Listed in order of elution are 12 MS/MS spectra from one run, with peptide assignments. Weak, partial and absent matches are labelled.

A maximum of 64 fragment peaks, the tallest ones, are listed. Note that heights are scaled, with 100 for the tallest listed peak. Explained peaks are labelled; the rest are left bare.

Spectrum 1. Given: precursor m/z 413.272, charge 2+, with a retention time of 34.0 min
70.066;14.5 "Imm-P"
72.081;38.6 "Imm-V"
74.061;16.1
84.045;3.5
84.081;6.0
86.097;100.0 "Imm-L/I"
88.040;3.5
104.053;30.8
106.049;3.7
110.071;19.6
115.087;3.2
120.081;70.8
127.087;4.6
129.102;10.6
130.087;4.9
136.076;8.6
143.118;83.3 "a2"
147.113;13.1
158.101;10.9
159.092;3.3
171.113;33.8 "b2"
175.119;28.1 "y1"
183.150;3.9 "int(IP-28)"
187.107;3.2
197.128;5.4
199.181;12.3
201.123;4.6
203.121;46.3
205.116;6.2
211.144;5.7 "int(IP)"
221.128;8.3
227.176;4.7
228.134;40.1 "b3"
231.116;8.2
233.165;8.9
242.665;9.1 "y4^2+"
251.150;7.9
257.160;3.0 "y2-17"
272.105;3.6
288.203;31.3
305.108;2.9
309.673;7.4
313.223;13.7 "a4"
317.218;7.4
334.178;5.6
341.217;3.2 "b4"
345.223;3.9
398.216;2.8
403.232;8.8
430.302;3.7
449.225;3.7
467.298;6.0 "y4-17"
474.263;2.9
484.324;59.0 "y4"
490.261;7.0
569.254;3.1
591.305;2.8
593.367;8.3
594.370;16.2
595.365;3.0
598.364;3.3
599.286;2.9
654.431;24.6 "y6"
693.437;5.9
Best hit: AVGIPIVR with an M+1 precursor, probability 80%

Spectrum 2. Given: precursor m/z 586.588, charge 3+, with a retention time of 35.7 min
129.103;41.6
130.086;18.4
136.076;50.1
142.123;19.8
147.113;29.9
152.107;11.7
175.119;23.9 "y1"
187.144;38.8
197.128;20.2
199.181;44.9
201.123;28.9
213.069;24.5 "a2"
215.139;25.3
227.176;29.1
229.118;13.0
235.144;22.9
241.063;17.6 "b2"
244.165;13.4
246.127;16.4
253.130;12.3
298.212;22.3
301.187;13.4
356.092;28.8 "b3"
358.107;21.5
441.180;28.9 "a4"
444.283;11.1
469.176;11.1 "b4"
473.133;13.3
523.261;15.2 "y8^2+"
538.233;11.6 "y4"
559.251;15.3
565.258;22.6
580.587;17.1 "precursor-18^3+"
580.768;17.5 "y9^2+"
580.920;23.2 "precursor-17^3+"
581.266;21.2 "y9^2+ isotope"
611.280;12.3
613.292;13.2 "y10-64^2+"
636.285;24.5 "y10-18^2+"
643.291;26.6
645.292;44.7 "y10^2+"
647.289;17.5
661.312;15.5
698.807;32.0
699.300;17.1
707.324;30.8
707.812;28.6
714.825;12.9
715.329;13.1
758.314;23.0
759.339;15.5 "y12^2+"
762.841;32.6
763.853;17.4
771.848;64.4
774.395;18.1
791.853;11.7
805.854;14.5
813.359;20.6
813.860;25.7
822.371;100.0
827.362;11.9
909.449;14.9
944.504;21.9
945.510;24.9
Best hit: C[Pyro-carbamidomethyl]PDIEDKIEHTM[Oxidation]DR, probability 60%

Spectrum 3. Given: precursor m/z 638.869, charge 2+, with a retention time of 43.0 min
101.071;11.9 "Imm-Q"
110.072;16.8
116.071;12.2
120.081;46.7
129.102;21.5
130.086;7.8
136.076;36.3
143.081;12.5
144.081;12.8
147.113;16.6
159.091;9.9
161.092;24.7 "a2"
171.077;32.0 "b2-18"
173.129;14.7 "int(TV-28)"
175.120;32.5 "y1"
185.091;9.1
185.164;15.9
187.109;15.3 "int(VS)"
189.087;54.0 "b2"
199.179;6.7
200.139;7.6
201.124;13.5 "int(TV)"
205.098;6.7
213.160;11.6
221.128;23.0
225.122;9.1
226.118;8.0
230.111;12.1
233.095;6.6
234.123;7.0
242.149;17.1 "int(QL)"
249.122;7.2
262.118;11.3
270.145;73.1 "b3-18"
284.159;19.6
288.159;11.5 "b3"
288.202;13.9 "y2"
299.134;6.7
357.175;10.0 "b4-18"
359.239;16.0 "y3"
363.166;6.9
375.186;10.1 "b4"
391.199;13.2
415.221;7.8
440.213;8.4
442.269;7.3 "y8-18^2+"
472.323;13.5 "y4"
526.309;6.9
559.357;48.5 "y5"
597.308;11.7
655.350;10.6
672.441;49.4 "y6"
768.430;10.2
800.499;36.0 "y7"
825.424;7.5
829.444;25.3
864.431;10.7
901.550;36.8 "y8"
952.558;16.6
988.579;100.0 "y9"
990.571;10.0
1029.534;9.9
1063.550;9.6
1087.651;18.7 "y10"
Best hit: STVSTQLSLALR with an M+1 precursor, probability 99%
Elemental formula: C54H98N16O19
Explained intensity: 56%
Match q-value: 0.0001

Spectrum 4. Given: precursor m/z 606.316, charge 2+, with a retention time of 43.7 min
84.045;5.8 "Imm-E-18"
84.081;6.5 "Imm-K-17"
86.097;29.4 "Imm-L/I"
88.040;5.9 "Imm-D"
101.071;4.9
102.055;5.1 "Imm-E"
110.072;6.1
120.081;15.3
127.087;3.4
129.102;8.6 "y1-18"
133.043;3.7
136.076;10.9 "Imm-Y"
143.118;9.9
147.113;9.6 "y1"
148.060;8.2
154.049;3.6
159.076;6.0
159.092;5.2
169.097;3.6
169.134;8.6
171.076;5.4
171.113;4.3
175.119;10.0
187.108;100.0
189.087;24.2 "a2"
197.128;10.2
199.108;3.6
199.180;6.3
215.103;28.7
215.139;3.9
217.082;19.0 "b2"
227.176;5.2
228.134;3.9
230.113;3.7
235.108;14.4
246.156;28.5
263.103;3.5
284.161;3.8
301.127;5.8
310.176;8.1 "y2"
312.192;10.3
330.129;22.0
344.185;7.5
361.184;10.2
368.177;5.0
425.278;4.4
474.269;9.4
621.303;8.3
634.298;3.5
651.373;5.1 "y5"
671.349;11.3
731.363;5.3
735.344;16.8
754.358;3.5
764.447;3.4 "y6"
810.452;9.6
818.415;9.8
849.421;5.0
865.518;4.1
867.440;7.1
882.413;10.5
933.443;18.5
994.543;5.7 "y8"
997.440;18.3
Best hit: SEETLDLIYK with an M+1 precursor, probability 85%
Elemental formula: C54H87N11O20
Explained intensity: 22%
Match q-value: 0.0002

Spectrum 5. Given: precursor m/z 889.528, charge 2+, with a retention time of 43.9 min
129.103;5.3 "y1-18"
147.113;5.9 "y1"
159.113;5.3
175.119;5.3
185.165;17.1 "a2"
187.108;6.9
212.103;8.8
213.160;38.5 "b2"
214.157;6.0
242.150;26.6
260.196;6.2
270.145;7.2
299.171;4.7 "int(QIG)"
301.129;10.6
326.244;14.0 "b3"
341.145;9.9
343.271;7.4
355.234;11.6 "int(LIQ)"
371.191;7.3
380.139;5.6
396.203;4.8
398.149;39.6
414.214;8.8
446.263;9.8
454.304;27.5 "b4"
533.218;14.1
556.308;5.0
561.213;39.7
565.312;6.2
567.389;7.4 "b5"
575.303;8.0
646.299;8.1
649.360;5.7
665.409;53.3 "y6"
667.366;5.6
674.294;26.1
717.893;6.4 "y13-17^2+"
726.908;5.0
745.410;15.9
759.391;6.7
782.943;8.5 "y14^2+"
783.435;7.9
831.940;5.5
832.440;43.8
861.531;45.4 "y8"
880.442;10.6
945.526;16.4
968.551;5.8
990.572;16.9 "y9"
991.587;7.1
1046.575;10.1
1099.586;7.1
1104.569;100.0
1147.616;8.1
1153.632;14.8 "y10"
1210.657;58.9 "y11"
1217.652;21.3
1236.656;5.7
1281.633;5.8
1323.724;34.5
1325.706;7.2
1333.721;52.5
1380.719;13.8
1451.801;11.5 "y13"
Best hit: VLIQIGYEPVPPRPAK with an M+1 precursor, probability 99%
Elemental formula: C84H137N21O21
Explained intensity: 34%
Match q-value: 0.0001

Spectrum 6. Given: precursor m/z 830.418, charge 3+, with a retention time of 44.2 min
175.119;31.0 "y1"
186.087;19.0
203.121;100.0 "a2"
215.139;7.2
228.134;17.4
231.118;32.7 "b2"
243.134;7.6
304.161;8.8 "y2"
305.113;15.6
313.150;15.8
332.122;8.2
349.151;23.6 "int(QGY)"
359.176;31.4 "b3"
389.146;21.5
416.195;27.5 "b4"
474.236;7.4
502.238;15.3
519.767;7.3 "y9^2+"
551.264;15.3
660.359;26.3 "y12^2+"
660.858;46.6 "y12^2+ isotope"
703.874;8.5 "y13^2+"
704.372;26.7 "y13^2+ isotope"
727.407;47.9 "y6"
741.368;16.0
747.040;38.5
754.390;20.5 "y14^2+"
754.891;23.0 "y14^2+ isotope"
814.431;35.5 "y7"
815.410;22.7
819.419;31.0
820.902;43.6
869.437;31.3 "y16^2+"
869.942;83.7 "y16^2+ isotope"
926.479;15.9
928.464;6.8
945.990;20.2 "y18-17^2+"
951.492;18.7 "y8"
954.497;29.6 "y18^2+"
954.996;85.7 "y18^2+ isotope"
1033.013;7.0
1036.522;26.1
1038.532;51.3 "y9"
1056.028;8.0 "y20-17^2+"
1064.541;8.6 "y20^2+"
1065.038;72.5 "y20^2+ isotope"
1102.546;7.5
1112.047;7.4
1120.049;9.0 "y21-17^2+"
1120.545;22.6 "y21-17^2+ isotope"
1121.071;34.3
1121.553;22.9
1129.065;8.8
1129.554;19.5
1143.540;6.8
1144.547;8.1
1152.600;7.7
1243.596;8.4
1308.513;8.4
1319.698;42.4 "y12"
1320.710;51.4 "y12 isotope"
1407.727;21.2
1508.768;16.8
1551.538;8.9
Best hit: MVQGYGLTETSPAISHSPINVER with an M+3 precursor, probability 99%
Elemental formula: C107H172N30O36S
Explained intensity: 65%
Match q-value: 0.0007

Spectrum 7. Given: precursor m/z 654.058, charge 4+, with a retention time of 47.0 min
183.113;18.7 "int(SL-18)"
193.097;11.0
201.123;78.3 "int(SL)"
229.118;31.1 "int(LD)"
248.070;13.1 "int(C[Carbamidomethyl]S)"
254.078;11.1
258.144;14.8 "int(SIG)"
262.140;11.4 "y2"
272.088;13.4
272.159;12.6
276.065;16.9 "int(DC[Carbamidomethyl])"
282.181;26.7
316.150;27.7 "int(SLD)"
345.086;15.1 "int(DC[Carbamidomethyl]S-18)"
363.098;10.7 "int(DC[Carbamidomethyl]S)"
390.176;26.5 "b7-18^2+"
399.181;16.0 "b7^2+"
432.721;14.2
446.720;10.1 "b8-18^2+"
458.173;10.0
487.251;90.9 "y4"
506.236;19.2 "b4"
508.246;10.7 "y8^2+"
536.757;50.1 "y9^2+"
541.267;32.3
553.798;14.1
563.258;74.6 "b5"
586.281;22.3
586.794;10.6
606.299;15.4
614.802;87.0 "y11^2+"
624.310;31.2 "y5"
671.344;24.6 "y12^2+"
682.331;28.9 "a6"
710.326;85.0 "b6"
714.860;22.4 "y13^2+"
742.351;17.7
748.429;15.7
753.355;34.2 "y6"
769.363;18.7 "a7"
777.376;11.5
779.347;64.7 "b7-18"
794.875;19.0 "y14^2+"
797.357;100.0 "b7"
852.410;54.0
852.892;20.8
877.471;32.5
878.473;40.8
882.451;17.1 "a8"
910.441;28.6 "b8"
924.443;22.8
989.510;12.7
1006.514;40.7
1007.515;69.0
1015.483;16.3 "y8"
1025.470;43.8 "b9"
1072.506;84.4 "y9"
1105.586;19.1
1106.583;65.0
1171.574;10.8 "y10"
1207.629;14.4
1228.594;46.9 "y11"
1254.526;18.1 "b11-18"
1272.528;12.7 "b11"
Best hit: R[Methyl]GDYGFSLDC[Carbamidomethyl]SIGVGYVEHPQDK, probability 45% / RGD[Methyl]YGFSLDC[Carbamidomethyl]SIGVGYVEHPQDK, probability 40%
Localization is not certain.

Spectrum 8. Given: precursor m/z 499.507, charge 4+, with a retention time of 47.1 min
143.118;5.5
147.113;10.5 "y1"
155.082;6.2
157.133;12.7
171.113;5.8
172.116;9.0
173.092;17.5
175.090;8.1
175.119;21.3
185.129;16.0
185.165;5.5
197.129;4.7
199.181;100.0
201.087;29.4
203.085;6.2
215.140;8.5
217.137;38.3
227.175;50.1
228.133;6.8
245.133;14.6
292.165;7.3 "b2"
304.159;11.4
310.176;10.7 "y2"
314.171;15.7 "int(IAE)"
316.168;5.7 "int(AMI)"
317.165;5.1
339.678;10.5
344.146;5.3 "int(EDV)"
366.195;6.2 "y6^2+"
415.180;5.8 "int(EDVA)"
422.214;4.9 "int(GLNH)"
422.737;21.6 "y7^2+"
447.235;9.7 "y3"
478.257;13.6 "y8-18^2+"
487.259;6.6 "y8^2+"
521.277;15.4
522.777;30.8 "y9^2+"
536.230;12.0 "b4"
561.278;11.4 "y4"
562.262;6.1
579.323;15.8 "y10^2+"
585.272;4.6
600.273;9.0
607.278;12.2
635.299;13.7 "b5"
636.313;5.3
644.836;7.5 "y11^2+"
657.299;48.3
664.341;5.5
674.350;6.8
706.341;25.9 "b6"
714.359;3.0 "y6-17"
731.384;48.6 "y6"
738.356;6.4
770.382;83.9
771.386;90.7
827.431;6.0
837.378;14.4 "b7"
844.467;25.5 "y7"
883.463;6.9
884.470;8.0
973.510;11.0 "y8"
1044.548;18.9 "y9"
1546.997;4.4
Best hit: YKEDVAMIAELGLNHYK with an M+1 precursor, probability 99%
Elemental formula: C90H140N22O27S
Explained intensity: 34%
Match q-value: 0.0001

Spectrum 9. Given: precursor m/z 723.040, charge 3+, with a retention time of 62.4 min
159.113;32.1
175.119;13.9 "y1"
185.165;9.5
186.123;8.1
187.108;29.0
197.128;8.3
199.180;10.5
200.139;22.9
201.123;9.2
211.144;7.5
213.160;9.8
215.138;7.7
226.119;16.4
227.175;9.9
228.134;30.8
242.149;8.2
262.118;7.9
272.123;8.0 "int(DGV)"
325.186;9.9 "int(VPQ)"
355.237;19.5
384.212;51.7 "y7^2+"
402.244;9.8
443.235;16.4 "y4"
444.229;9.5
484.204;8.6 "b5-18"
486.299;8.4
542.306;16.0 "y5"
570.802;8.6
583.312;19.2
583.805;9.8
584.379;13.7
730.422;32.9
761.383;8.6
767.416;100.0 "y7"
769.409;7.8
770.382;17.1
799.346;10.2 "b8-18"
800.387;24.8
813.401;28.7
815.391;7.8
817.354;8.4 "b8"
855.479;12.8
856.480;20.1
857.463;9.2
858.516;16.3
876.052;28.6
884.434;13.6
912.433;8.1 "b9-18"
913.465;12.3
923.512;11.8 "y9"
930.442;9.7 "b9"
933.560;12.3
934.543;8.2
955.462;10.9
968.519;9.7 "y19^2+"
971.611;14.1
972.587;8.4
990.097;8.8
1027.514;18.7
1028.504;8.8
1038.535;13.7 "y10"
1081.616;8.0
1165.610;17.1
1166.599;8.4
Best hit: ETDGVESVIVVDGVPQVGPNR with an M+1 precursor, probability 90%
Elemental formula: C92H152N26O34
Explained intensity: 30%
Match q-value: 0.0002

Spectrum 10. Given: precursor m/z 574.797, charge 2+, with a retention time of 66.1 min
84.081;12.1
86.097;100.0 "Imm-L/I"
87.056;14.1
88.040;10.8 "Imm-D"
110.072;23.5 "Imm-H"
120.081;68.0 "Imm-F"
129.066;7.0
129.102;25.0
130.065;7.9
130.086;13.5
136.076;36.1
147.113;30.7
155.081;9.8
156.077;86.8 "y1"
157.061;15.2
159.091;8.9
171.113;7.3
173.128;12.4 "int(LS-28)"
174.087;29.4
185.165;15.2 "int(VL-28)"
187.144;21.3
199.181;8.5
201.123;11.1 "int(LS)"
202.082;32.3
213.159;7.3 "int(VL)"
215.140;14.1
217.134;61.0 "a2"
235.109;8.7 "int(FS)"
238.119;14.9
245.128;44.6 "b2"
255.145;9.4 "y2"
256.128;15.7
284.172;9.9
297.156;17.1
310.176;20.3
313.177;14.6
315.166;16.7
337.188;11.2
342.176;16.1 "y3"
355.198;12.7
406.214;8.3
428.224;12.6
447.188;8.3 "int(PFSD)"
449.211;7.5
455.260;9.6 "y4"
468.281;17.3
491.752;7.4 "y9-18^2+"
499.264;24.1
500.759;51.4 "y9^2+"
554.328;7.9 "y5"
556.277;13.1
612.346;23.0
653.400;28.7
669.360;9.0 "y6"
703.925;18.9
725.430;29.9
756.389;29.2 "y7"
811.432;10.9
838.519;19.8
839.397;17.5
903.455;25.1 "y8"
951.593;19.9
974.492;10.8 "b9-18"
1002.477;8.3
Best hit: FPFSDVLSVH with an M+1 precursor, probability 99%
Elemental formula: C55H78N12O15
Explained intensity: 48%
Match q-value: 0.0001

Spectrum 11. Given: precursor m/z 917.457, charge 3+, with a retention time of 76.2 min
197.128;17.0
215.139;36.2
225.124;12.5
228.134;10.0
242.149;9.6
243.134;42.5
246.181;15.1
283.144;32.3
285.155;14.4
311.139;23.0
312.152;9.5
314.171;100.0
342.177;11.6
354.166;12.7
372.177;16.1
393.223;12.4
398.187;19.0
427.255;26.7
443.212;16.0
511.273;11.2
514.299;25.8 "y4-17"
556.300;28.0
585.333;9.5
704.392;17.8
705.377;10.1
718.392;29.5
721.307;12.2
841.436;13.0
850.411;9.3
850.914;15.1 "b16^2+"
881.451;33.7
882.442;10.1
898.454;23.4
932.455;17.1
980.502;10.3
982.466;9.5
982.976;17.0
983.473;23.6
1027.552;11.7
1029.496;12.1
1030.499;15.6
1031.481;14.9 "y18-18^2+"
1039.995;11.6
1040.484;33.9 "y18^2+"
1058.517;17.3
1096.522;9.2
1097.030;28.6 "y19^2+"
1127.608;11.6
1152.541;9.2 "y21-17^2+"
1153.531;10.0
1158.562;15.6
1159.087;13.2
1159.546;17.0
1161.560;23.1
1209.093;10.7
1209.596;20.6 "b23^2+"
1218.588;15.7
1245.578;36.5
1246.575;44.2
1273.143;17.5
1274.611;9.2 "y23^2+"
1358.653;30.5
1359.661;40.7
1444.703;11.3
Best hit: ISRAGALLEDMDNNISDETATSIRR with an M+2 precursor, probability 50%

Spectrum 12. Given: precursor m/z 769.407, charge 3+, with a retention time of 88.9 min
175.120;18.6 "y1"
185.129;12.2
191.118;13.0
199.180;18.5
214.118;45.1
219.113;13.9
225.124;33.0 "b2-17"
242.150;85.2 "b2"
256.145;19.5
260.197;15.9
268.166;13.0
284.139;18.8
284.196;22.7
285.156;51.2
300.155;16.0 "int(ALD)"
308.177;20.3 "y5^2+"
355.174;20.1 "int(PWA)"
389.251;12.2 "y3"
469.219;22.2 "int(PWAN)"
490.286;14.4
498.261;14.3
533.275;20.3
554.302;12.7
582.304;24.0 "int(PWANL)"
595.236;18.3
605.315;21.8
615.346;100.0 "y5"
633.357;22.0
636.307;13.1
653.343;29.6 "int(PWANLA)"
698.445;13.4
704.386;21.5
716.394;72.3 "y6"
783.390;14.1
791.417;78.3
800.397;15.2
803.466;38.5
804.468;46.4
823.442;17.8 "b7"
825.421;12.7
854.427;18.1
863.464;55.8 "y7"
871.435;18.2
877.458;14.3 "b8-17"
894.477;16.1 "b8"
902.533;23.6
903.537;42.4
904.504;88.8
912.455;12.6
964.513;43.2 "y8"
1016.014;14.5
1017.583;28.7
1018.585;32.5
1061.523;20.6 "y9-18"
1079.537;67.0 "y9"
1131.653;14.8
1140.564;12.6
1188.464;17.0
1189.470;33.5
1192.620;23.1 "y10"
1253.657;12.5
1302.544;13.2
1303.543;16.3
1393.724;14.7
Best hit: LQPWANLAFALDTFTPELTR with an M+2 precursor, probability 99%
Elemental formula: C108H162N26O30
Explained intensity: 41%
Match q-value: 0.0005

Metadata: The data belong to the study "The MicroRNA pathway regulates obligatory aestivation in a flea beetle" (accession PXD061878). Source species: Psylliodes chrysocephalus. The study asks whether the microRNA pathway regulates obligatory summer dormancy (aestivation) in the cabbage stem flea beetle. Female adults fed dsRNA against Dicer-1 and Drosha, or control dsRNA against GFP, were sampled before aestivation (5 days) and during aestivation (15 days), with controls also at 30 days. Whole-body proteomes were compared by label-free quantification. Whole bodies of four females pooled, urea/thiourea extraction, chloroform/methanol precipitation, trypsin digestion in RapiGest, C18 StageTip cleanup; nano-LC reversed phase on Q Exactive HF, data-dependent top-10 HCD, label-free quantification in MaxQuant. Sample details: material: whole body, adult females (pool of 4). Protease used: trypsin. The experiment used HCD for fragmentation.